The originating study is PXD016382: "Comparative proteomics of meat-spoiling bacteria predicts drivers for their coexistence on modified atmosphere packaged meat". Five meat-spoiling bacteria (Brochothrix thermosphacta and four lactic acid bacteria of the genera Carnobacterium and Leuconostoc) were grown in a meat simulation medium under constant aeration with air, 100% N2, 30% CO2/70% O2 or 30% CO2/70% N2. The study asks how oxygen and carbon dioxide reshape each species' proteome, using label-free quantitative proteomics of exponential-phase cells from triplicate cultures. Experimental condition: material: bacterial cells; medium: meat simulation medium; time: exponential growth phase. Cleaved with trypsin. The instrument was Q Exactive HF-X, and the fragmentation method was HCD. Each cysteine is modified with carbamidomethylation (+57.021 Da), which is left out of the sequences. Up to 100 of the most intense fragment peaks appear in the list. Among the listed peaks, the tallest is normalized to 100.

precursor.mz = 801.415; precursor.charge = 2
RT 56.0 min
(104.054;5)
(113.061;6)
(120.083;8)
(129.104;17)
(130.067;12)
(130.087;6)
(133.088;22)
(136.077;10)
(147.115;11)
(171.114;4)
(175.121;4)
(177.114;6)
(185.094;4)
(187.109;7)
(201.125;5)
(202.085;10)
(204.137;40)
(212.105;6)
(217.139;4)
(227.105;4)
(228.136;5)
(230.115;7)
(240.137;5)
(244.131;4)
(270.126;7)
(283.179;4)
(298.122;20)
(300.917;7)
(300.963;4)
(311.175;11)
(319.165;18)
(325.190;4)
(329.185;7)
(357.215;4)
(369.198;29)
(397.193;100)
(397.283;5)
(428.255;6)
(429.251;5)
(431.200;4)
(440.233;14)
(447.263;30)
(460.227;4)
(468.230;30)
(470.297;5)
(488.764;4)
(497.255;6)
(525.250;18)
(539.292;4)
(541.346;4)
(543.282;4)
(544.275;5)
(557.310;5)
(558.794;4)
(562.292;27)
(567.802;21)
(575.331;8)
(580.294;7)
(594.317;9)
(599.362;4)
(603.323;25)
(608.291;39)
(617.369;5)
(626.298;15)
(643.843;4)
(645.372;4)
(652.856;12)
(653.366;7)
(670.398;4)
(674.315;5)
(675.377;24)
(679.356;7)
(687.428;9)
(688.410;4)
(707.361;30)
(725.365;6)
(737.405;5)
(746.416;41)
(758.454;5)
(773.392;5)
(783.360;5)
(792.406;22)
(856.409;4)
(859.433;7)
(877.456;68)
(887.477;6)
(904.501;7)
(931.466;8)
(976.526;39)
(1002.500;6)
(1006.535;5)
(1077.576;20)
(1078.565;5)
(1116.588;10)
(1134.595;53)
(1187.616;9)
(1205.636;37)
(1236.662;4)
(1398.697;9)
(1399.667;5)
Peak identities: y1 +K 147.115, y2 +G 204.137, y3 +D 319.165, y4 +K 447.263, y5 +D 562.292, y6 +L 675.377, y7 +A 746.416, y8 +M 877.456, y9 +V 976.526, y9^2 488.764, y10 +T 1077.576, y10^2 539.292, y11 +G 1134.595, y11^2 567.802, y12 +A 1205.636, y12^2 603.323, y13^2 +V 652.856, b2 +(pyro)-QW 298.122, b3 +V 397.193, b4 +A 468.230, b5 +G 525.250, b6 +T 626.298, b7 +V 725.365, b8 +M 856.409, b13 1398.697, y1-H2O 129.104, y1-NH3 130.087, y2-NH3 187.109, y4-H2O 429.251, y5-H2O 544.275, y11-H2O 1116.588, y11-H2O^2 558.794, y12-H2O 1187.616, y12-H2O^2 594.317, b6-H2O 608.291, b7-H2O 707.361, a2 270.126, a3 369.198, a4 440.233, a5 497.255, prec-H2O^2 792.406, internal VA 171.114, internal TV 201.125, internal AGT-H2O 212.105, internal VAG 228.136, internal AGT 230.115, internal DK 244.131, internal VAGT 329.185, internal LDK 357.215, internal ALDK 428.255, internal MALD 431.200, Imm-M 104.054
Proposed peptides:
* (pyro)-QWVAGTVMALDKDGK (0.99)
Chemical formula: C71H112N18O22S
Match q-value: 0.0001
Protein: Nudix hydrolase domain-containing protein (CKN69_05270, A0A4R9CIV7)
Protein positions: 5-19
Organism: Carnobacterium divergens
Precursor neutral mass: 1600.815 Da